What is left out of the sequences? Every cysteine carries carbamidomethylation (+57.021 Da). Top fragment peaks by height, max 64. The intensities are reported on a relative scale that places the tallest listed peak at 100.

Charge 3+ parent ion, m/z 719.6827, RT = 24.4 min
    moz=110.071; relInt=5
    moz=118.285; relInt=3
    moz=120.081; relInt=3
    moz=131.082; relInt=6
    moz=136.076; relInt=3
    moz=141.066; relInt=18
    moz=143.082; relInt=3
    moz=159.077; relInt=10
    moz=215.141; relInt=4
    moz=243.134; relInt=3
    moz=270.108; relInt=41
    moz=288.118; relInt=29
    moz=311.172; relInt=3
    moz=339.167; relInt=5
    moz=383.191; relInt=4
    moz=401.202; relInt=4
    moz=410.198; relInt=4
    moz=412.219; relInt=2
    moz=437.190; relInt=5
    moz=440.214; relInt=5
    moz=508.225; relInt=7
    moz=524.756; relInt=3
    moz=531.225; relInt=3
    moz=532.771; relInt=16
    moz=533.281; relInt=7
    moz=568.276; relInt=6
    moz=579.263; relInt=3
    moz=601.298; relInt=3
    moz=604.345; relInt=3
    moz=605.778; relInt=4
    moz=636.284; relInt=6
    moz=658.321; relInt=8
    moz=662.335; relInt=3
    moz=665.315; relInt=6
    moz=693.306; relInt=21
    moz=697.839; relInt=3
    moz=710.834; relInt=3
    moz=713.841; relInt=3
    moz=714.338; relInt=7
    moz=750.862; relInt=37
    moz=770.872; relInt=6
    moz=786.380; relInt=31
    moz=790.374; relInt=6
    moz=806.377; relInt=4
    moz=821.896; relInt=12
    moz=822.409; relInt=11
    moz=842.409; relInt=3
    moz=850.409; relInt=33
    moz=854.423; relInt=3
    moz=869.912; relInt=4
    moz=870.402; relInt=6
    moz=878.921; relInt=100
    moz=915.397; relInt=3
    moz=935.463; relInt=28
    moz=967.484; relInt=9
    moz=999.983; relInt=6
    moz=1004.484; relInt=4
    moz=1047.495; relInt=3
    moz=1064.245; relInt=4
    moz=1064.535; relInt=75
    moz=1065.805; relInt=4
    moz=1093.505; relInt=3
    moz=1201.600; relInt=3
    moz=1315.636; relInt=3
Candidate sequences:
#1 GTELGGAAGQGGHPP(ox)GYTSLASR | 0.70
#2 other | 0.30
Neutral mass: 2156.026 Da
Peak annotations:
ion	m/z
y9	967.48
y10	1064.54
y10++	532.77
y11	1201.60
y11++	601.30
y13	1315.64
y13++	658.32
y15++	750.86
y16++	786.38
y17++	821.90
y18++	850.41
y19++	878.92
y20++	935.46
y21++	999.98
b2	159.08
b3	288.12
b4	401.20
b9	714.34
b13	1093.51
y14-NH3++	713.84
y19-H2O++	869.91
y19-NH3++	870.40
b2-H2O	141.07
b3-H2O	270.11
b4-H2O	383.19
b5-H2O	440.21
b7-H2O	568.28
a2	131.08
internal AA	143.08
internal EL	243.13
imm(H)	110.07
imm(Y)	136.08

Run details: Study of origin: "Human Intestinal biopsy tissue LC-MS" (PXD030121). Sample source (organism): Homo sapiens. Sample details: material: colon biopsy tissue; clinical group: severe ulcerative colitis; treatment: none (no infliximab history). Proteins were digested with trypsin. Recorded with HCD fragmentation (instrument: Orbitrap Exploris 480).